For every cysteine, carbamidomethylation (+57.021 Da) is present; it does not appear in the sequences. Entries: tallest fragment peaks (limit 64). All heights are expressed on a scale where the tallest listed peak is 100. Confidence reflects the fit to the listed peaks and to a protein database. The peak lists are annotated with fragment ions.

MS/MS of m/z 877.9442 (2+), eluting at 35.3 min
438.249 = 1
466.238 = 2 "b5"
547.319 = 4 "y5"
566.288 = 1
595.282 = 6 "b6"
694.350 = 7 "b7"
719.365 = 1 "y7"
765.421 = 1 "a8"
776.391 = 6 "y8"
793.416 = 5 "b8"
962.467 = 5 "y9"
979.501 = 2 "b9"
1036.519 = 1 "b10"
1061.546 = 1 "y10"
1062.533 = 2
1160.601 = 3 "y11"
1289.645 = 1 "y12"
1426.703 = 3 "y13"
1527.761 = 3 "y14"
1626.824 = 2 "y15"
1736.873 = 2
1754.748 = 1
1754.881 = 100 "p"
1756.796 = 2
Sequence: GAVTHEVVWGGDASITR
Posterior probability: 0.99
Competing matches: none close
Elemental formula: C76H119N23O25; Calculated mass: 1753.8747 Da; Error: -0.5 ppm; Backbone bonds with an ion: 10 of 16; Protein match: TonB-dependent outer membrane channel HutA (hutA, A0A0H3CA06); Residues: 378-394; Species: Caulobacter vibrioides; Stretches of unproven order: G1-A2, G11-D12, A13-R17

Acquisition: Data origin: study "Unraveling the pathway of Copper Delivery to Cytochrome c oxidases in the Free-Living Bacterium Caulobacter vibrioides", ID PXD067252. The sample originates from Caulobacter vibrioides NA1000. The sample: strain: NA1000; material: whole cells. enzyme=trypsin. Analysis was carried out on timsTOF Pro.